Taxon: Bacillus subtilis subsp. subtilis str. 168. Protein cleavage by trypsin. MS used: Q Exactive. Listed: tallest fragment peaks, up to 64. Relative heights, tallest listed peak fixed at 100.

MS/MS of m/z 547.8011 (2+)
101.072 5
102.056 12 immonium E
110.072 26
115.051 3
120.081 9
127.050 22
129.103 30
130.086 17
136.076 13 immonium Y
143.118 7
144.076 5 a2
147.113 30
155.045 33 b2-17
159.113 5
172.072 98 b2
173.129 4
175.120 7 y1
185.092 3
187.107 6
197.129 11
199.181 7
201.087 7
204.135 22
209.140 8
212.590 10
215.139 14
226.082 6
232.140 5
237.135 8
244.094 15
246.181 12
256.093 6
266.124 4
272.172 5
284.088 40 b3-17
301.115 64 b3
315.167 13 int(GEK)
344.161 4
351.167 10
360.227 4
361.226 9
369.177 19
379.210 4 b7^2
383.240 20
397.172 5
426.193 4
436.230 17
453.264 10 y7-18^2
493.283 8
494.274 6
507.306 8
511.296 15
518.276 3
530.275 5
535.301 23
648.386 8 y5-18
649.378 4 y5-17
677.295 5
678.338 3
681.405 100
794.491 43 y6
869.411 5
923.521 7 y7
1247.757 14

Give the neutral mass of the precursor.
The value is 1093.588 Da, the product of (m/z − 1.00728) and 2.

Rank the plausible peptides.
NGEKKVTYR 0.90